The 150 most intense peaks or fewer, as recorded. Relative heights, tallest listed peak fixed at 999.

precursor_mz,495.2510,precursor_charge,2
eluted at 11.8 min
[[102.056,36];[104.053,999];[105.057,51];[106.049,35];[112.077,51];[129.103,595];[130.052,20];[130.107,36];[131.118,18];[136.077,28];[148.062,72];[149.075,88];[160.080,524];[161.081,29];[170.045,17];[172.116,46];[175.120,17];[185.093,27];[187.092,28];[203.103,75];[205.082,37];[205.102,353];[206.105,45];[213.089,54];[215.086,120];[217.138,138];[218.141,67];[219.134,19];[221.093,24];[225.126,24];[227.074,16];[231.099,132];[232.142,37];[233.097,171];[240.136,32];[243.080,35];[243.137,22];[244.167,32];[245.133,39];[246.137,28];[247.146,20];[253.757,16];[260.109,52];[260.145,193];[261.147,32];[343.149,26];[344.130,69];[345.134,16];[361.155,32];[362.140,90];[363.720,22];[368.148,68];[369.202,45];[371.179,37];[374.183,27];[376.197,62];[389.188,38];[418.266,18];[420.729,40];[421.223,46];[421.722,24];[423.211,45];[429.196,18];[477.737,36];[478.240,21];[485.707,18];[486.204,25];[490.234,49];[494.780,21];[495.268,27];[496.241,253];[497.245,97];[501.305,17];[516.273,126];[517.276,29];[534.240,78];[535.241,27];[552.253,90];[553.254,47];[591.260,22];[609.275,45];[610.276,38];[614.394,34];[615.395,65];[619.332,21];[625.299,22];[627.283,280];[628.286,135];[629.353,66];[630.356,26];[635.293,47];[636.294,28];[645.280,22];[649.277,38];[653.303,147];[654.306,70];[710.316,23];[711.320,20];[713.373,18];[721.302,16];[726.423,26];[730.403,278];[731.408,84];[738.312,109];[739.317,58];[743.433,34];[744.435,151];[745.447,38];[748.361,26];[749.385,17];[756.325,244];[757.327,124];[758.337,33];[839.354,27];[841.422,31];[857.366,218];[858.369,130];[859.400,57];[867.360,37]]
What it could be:
* MQTIFHGR | 90%
Chemical formula: C43H68N14O11S
Precursor mass error: -3.9 ppm
Matched intensity: 24%
Protein: Aspartate carbamoyltransferase (DEACI_0289, A0A8S0Y0B3)
Protein positions: 1-8
Taxon: Acididesulfobacillus acetoxydans
Precursor neutral mass: 988.487 Da
Order not fixed by the main ion series: M1-Q2
Identified fragments:
y1: 175.120
y2: 232.142
y3: 369.202
y4: 516.273
y5: 629.353
y6: 730.403
b2: 260.109
b3: 361.155
y6-NH3: 713.373
y7-H2O(2+): 420.729
y7-NH3(2+): 421.223
b2-NH3: 243.080
b3-H2O: 343.149
b3-NH3: 344.130
b6-NH3(2+): 371.179
imm(M): 104.053
imm(M) iso1: 105.057
b3-NH3 iso1: 345.134
y7-NH3(2+) iso1: 421.722
y4 iso1: 517.276
y5 iso1: 630.356
y6 iso1: 731.408
Apparently also in the isolation window: MTEMKYGE (2+), giving y1 148.062, y2 205.082, b2 233.097, b3 362.140, y3 368.148, y4 496.241, y5 627.283, y6 756.325

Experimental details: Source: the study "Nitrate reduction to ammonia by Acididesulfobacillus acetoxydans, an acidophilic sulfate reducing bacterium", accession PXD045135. Sample organism: Acididesulfobacillus acetoxydans. Proteolysis was carried out with trypsin. MS2 spectra: HCD, acquired on Orbitrap Exploris 480.